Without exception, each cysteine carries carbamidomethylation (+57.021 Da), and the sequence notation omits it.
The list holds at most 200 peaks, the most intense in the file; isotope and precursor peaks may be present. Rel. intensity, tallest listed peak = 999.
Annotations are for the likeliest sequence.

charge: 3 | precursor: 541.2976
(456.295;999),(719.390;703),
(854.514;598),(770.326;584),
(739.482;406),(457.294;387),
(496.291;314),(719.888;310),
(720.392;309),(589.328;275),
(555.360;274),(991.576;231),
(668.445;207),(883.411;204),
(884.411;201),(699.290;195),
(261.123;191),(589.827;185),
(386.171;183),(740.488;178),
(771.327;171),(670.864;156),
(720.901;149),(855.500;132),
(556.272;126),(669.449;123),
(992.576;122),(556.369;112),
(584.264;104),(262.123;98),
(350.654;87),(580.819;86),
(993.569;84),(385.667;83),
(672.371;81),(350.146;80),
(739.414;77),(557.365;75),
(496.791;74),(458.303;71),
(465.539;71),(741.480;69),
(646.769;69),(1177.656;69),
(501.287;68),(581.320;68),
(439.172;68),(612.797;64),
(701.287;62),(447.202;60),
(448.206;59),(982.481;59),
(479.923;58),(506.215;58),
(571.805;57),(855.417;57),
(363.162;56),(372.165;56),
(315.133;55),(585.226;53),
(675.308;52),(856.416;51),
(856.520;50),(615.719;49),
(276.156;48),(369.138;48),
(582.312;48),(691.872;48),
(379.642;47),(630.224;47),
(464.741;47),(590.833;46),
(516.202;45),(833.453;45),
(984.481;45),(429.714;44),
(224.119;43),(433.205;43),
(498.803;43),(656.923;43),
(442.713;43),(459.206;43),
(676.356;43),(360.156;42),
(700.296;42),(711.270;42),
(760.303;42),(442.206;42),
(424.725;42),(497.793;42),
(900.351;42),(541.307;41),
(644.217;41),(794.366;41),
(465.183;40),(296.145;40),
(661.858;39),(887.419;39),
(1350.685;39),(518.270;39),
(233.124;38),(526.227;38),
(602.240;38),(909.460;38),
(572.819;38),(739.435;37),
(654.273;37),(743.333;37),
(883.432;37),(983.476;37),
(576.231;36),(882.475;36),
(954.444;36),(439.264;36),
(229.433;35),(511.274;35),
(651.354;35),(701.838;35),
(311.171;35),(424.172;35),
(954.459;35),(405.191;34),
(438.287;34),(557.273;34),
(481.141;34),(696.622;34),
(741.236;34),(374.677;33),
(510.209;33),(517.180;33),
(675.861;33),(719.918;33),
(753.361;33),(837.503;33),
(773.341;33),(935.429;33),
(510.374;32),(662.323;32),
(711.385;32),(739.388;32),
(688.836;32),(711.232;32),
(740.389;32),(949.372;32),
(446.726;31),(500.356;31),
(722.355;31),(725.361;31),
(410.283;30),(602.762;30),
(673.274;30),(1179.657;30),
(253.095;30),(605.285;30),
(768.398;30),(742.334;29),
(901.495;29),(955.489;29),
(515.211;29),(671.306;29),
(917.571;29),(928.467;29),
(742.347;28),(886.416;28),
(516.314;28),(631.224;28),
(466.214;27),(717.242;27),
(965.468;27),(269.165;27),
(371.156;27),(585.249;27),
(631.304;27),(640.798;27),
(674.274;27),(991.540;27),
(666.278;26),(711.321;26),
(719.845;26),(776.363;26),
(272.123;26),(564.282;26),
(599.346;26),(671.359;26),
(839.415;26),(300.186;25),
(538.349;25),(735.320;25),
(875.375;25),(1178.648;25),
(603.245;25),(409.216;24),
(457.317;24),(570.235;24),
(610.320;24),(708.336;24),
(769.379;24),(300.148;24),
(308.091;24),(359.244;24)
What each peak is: internal HD at 253.095, internal PY at 261.123, y3 at 359.244, b7-18(2+) at 433.205, y4-18 at 438.287, internal WHD at 439.172, y4-17 at 439.264, b7(2+) at 442.206, internal PYW at 447.202, y4 at 456.295, y4 isotope at 457.294, y9(2+) at 496.291, y9(2+) isotope at 496.791, internal WHDA at 510.209, y5 at 555.360, y5 isotope at 556.369, y10-17(2+) at 580.819, y10-17(2+) isotope at 581.320, internal PYWH at 584.264, y10(2+) at 589.328, y10(2+) isotope at 589.827, internal YWHD at 602.240, internal YWHD isotope at 603.245, y11-18(2+) at 661.858, y6 at 668.445, y6 isotope at 669.449, y11(2+) at 670.864, y11(2+) isotope at 671.359, internal PYWHD at 699.290, internal PYWHD isotope at 700.296, y12(2+) at 719.390, y12(2+) isotope at 719.888, y12(2+) 2nd isotope at 720.392, y7 at 739.482, a6 at 740.389, y7 isotope at 740.488, b6 at 768.398, internal PYWHDA at 770.326, internal PYWHDA isotope at 771.327, y8 at 854.514, a7 at 855.417, a7 isotope at 856.416, b7 at 883.411, b7 isotope at 884.411, b8 at 954.444, y9 at 991.576, y9 isotope at 992.576, y10 at 1177.656
Putative peptide: ALPYWHDAIVPAIR (confident, 99%)
Mods: none
Formula: C78H116N20O18
Theoretical neutral mass: 1620.8776 Da
Bonds covered: 10 of 13
Measured neutral mass: 1620.871 Da

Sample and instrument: Species: Adineta vaga. Experimental condition: material: whole animal soluble protein extract. Digest: trypsin. Acquisition instrument: timsTOF Pro.